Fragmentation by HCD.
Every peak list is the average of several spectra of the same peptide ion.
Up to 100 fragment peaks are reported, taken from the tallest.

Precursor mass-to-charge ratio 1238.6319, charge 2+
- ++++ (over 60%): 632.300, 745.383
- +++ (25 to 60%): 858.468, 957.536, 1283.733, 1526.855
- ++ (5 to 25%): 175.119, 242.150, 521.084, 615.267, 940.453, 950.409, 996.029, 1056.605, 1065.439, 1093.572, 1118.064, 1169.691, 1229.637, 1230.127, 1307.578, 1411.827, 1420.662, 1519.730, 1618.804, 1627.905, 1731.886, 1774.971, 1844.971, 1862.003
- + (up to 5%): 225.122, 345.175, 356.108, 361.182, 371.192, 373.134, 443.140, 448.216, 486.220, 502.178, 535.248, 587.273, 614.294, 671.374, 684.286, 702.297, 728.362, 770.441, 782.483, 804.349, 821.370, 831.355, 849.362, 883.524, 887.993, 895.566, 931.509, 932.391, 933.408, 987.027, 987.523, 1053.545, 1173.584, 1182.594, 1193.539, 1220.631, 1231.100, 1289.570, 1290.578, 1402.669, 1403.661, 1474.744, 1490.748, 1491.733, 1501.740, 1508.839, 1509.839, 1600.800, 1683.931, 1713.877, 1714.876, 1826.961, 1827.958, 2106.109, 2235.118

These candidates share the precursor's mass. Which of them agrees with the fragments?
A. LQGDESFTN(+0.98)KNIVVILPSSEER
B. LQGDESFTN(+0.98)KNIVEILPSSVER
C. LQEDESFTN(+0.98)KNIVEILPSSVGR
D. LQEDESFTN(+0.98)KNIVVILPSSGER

Candidate D, LQEDESFTN(+0.98)KNIVVILPSSGER. b and y ions matched to peaks: 4 for A, 4 for B, 29 for C and 37 for D.

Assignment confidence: very high, 99%
Identified fragments: 175.119 is y1; 225.122 is b2-NH3; 242.150 is b2; 345.175 is TN(+0.98)K internal; 361.182 is y3; 371.192 is b3; 373.134 is QED internal; 448.216 is y4; 486.220 is b4; 502.178 is QEDE internal; 535.248 is y5; 587.273 is a5; 614.294 is y6-H2O; 615.267 is b5; 632.300 is y6; 684.286 is b6-H2O; 702.297 is b6; 728.362 is y7-NH3; 745.383 is y7; 821.370 is a7; 831.355 is b7-H2O; 849.362 is b7; 858.468 is y8; 887.993 is y16(2+); 931.509 is y17(2+); 932.391 is b8-H2O; 933.408 is b8-H2O isotope; 950.409 is b8; 957.536 is y9; 987.027 is y18-H2O(2+); 987.523 is y18-NH3(2+); 996.029 is y18(2+); 1053.545 is y19(2+); 1056.605 is y10; 1065.439 is b9; 1118.064 is y20(2+); 1169.691 is y11; 1173.584 is y21-NH3(2+); 1193.539 is b10; 1229.637 is prec-H2O(2+); 1230.127 is prec-NH3(2+); 1283.733 is y12; 1289.570 is b11-H2O; 1290.578 is b11-H2O isotope; 1307.578 is b11; 1411.827 is y13; 1420.662 is b12; 1491.733 is a13; 1508.839 is y14-H2O; 1509.839 is y14-NH3; 1519.730 is b13; 1526.855 is y14; 1600.800 is b14-H2O; 1618.804 is b14; 1627.905 is y15; 1713.877 is b15-H2O; 1714.876 is b15-H2O isotope; 1731.886 is b15; 1774.971 is y16; 1826.961 is b16-H2O; 1827.958 is b16-NH3; 1844.971 is b16; 1862.003 is y17; 2235.118 is y20